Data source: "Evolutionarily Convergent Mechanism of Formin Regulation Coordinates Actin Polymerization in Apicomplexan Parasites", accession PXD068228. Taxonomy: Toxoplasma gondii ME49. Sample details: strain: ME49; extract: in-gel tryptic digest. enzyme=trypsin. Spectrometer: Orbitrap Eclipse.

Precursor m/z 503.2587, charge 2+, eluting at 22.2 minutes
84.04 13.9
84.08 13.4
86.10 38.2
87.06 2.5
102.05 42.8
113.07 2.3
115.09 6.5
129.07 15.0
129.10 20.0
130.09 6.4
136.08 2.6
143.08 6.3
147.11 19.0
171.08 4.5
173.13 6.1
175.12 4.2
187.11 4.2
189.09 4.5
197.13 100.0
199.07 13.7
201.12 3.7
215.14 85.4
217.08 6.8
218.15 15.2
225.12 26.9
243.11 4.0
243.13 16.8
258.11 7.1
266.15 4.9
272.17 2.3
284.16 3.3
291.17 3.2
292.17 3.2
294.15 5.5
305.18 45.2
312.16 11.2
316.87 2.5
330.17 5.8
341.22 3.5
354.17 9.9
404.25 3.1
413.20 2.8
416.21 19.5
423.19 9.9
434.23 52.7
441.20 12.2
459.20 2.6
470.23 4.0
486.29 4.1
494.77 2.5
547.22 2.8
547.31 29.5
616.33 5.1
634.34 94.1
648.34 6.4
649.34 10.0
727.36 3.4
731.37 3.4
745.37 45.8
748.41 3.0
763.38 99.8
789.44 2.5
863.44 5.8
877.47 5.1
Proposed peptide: EIESIESAK, probability 99%
Modified residues: none
Share of listed intensity explained: 74%
Bonds covered: 7 of 8
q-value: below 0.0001
From protein: Trichohyalin (TGME49_225200, S8EXC3)
Protein positions: 553-561
Protein's organism: Toxoplasma gondii
Interpreted peaks:
84.04 13.9 "immonium E-H2O"
84.08 13.4 "immonium K-NH3"
86.10 38.2 "immonium L/I"
87.06 2.5 "unassigned"
102.05 42.8 "a1"
113.07 2.3 "unassigned"
115.09 6.5 "unassigned"
129.07 15.0 "unassigned"
129.10 20.0 "y1-H2O"
130.09 6.4 "y1-NH3"
136.08 2.6 "unassigned"
143.08 6.3 "unassigned"
147.11 19.0 "y1"
171.08 4.5 "unassigned"
173.13 6.1 "unassigned"
175.12 4.2 "unassigned"
187.11 4.2 "unassigned"
189.09 4.5 "ES-CO internal"
197.13 100.0 "unassigned"
199.07 13.7 "ES-H2O internal"
201.12 3.7 "y2-NH3"
215.14 85.4 "a2"
217.08 6.8 "ES internal"
218.15 15.2 "y2"
225.12 26.9 "b2-H2O"
243.11 4.0 "unassigned"
243.13 16.8 "b2"
258.11 7.1 "unassigned"
266.15 4.9 "unassigned"
272.17 2.3 "unassigned"
284.16 3.3 "unassigned"
291.17 3.2 "unassigned"
292.17 3.2 "unassigned"
294.15 5.5 "unassigned"
305.18 45.2 "y3"
312.16 11.2 "IES-H2O internal"
316.87 2.5 "unassigned"
330.17 5.8 "IES internal"
341.22 3.5 "unassigned"
354.17 9.9 "b3-H2O"
404.25 3.1 "unassigned"
413.20 2.8 "unassigned"
416.21 19.5 "y4-H2O"
423.19 9.9 "unassigned"
434.23 52.7 "y4"
441.20 12.2 "b4-H2O"
459.20 2.6 "b4"
470.23 4.0 "unassigned"
486.29 4.1 "unassigned"
494.77 2.5 "unassigned"
547.22 2.8 "unassigned"
547.31 29.5 "y5"
616.33 5.1 "y6-H2O"
634.34 94.1 "y6"
648.34 6.4 "unassigned"
649.34 10.0 "unassigned"
727.36 3.4 "unassigned"
731.37 3.4 "unassigned"
745.37 45.8 "y7-H2O"
748.41 3.0 "unassigned"
763.38 99.8 "y7"
789.44 2.5 "unassigned"
863.44 5.8 "unassigned"
877.47 5.1 "unassigned"